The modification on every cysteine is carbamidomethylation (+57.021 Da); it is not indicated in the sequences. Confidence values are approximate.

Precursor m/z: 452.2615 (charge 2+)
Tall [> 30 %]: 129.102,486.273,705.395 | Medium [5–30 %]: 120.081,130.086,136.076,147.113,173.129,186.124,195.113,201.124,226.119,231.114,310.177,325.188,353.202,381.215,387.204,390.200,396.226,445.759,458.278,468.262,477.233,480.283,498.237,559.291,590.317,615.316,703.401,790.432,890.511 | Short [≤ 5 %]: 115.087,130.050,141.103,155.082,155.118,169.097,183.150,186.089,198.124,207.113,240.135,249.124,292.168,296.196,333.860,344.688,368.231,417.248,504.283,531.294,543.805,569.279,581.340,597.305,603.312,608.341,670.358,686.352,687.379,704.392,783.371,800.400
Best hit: LSLLSGGEK (high)
Mods: none; Monoisotopic mass: 902.5073 Da; Error: +1.3 ppm; Explained intensity: 33%; Backbone bonds with an ion: 6 of 8; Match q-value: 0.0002; From protein: Chromosome partition protein Smc (smc, P9WGF3); Residues: 1100-1108; Protein's organism: Mycobacterium tuberculosis; Residues whose order the peaks leave open: G6-E8
Annotation: 147.113 y1 | 390.200 y4 | 477.233 y5 | 590.317 y6 | 703.401 y7 | 790.432 y8 | 201.124 b2 | 129.102 y1-H2O | 130.086 y1-NH3 | 387.204 y8-NH3++ | 296.196 b3-H2O | 173.129 a2

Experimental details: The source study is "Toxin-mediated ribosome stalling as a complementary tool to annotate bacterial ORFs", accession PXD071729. Sampled organism(s): Mycobacterium tuberculosis H37Rv. enzyme=trypsin. Acquired on Orbitrap Eclipse.